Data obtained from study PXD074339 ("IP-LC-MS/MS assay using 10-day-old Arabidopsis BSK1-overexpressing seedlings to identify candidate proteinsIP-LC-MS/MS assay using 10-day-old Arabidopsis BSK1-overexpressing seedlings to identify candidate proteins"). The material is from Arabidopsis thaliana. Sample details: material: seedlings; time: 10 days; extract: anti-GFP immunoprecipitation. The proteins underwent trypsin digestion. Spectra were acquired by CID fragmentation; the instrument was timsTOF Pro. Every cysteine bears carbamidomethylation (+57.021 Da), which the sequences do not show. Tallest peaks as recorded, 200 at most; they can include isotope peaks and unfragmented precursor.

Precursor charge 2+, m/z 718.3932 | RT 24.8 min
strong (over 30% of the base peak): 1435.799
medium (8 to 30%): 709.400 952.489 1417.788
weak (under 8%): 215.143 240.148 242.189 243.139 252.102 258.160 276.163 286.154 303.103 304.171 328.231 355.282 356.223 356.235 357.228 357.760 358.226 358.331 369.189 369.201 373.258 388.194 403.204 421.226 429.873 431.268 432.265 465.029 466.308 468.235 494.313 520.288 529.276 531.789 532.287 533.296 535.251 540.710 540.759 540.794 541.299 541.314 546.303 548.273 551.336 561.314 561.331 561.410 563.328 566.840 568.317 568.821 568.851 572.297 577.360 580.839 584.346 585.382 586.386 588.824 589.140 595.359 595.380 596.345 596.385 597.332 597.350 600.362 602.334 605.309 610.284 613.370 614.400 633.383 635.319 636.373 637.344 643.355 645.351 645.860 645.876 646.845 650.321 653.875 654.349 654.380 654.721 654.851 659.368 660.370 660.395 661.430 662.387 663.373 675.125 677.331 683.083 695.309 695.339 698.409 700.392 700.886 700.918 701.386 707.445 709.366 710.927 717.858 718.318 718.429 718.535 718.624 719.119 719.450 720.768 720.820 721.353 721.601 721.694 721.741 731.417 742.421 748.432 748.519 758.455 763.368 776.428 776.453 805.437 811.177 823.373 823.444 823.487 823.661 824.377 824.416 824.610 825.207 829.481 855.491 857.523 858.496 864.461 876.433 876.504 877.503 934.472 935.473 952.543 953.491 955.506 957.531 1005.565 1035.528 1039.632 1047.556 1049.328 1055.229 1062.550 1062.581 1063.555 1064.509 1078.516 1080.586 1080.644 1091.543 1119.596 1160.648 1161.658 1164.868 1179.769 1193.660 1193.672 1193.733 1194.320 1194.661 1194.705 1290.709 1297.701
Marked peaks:
* 215.14 = a2
* 243.14 = b2
* 276.16 = y2
* 328.23 = a3
* 356.22 = b3
* 432.27 = y3
* 466.31 = b4-H2O
* 468.24 = y7-NH3²⁺
* 531.79 = y8-H2O²⁺
* 532.29 = y8-NH3²⁺
* 540.79 = y8²⁺
* 541.30 = y8²⁺ M+1
* 561.31 = y4
* 588.82 = y9-NH3²⁺
* 595.36 = b5-H2O
* 596.35 = b5-NH3
* 597.33 = y9²⁺
* 597.35 = b5-NH3 M+1
* 613.37 = b5
* 643.36 = y5-NH3
* 645.35 = b10²⁺
* 653.88 = y10²⁺
* 654.38 = y10²⁺ M+1
* 660.37 = y5
* 709.40 = precursor-H2O²⁺
* 748.43 = a6
* 776.43 = b6
* 805.44 = y6-H2O
* 823.44 = y6
* 934.47 = y7-H2O
* 935.47 = y7-NH3
* 952.49 = y7
* 953.49 = y7 M+1
* 1062.58 = y8-H2O
* 1063.56 = y8-NH3
* 1080.59 = y8
* 1160.65 = b9
* 1193.66 = y9
* 1435.80 = precursor
Candidate sequences:
#1 ELLKEYVEREK	firm
Elemental formula: C64H106N16O21
Calculated mass: 1434.7718 Da
Precursor mass error: +0.0 ppm
Bonds covered: 10 of 10
From protein: Protein THYLAKOID FORMATION 1, chloroplastic (THF1, Q9SKT0)
Protein positions: 255-265
Taxon: Arabidopsis thaliana
Residues the ladder does not order: none